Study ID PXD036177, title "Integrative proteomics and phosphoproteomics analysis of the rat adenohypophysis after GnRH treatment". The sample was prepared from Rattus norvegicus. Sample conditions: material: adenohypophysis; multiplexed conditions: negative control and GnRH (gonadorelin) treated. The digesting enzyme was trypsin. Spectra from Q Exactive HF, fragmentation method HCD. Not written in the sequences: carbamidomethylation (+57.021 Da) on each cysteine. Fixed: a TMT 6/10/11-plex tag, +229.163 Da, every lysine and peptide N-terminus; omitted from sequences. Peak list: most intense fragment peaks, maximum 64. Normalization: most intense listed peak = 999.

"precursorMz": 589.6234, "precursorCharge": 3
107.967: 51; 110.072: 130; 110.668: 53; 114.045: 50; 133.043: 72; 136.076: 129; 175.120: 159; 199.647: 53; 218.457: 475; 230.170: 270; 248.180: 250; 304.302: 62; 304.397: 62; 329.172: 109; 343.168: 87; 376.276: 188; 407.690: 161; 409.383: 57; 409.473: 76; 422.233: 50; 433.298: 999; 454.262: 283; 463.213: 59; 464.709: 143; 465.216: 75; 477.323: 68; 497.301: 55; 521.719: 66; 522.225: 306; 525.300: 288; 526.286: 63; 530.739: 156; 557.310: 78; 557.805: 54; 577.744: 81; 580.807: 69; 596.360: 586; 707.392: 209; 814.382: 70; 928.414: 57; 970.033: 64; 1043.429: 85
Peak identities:
m/z 110.072: imm(H)
m/z 133.043: imm(C(cam))
m/z 136.076: imm(Y)
m/z 230.170: cleaved tag
m/z 343.168: b4++
m/z 376.276: y1
m/z 407.690: b5++
m/z 433.298: y2
m/z 454.262: b2
m/z 464.709: b6++
m/z 497.301: a3
m/z 522.225: b7++
m/z 525.300: b3
m/z 577.744: b8-NH3++
m/z 596.360: y3
m/z 707.392: y4-NH3
m/z 928.414: b6
Peptide matches: {"SHACENDQYGK": "99%"}
Modified residues: only the fixed ones | Elemental formula: C68[13C]8H117N19[15N]2O25S | Error: +1.4 ppm | Intensity explained: 63% | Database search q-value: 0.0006 | Protein match: Prolow-density lipoprotein receptor-related protein 1 (Lrp1, G3V928) | Species: Rattus norvegicus